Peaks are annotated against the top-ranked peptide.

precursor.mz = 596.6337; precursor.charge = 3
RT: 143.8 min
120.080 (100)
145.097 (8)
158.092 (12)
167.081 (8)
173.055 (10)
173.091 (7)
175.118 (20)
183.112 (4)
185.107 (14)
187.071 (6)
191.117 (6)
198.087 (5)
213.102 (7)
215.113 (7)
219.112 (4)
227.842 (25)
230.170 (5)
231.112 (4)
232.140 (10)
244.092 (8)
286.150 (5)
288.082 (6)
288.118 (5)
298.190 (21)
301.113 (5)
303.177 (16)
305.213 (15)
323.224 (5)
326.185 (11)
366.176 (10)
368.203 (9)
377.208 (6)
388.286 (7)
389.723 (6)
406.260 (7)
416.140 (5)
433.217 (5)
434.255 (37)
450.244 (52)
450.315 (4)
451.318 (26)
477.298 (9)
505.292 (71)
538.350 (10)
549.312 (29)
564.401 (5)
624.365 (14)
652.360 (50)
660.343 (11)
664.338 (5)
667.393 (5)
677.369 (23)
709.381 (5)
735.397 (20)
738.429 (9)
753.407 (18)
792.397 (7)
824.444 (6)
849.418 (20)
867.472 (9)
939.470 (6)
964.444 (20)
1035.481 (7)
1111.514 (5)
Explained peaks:
  120.080 immonium F
  145.097 TA-CO internal
  158.092 y1-NH3+
  173.055 DG internal
  173.091 TA internal
  175.118 y1+
  187.071 AD internal
  191.117 AF-CO internal
  215.113 y2-NH3+
  219.112 AF internal
  232.140 y2+
  244.092 DQ internal
  286.150 y3-NH3+
  288.082 DGD internal
  288.118 TAD internal
  301.113 GDQ internal
  303.177 y3+
  305.213 cleaved tag
  406.260 a1+
  416.140 DGDQ internal
  433.217 y4-NH3+
  434.255 b1+
  450.244 y4+
  477.298 a2+
  505.292 b2+
  549.312 y5+
  624.365 a3+
  652.360 b3+
  660.343 y6-NH3+
  677.369 y6+
  735.397 b4-H2O+
  753.407 b4+
  792.397 y7+
  824.444 b5+
  849.418 y8+
  939.470 b6+
  964.444 y9+
  1035.481 y10+
  1111.514 b8+
Interpretation: [TMTpro]-EAFTADGDQVFAGR (0.99)
Modified residues: a TMTpro tag on the N-terminus
Calculated monoisotopic mass: 1786.8811 Da
Share of listed intensity explained: 75%
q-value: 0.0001
Protein's organism: Homo sapiens
Precursor neutral mass: 1786.879 Da
Order not shown by the fragments: none

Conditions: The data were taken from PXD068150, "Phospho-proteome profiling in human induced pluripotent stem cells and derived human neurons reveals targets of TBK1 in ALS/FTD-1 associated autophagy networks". The sample was prepared from Homo sapiens. The sample: method: TMTpro 18-plex, Orbitrap HCD MS2. enzyme=trypsin. Fragmentation was done with HCD.